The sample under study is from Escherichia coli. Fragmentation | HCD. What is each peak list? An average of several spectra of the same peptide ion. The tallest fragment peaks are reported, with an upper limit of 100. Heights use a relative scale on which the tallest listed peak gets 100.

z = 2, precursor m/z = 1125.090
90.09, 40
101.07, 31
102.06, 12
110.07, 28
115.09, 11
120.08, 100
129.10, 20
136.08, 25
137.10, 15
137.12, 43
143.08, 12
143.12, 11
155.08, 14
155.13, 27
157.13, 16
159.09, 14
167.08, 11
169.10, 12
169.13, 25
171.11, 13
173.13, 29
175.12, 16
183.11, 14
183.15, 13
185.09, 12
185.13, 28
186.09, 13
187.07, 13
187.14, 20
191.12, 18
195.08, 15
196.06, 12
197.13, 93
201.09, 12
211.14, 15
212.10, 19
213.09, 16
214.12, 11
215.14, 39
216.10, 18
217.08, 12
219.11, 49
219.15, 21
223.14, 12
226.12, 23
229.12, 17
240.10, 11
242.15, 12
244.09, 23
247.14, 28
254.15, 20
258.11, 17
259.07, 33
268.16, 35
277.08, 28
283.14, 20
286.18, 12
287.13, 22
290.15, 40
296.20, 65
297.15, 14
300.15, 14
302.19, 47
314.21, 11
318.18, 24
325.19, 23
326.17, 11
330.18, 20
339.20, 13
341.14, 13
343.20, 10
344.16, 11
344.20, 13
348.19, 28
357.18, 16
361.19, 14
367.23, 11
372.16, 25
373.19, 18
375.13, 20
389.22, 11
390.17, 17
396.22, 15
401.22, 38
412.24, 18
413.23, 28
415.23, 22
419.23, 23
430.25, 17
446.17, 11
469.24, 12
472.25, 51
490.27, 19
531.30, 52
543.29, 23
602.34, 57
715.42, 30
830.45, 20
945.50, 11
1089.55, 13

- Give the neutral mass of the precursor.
  2248.165 Da, which is the difference m/z − 1.00728 multiplied by 2.

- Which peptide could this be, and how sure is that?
  * ITVFAAASLTNAMQDIATQFK[Label:13C(6)15N(2)]	99%

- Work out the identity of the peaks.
  101.07 imm(Q)
120.08 imm(F)
137.12 y1-H2O
155.13 y1
187.14 a2
197.13 b2-H2O
214.12 AAA internal
215.14 b2
268.16 IAT-H2O internal
286.18 IAT internal
287.13 TNA internal
290.15 FAA internal
296.20 b3-H2O
300.15 DIA internal
302.19 y2
314.21 b3
318.18 VFA internal
330.18 TVF-H2O internal
343.20 AASL internal
348.19 TVF internal
357.18 QDI internal
361.19 FAAA internal
375.13 MQD internal
389.22 VFAA internal
412.24 y3-H2O
413.23 y3-NH3
419.23 TVFA internal
430.25 y3
446.17 AMQD internal
531.30 y4
602.34 y5
715.42 y6
830.45 y7
1089.55 y9

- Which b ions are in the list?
  b2 and b3.

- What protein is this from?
  Molybdate-binding protein ModA (modA, P37329), residues 29 to 49.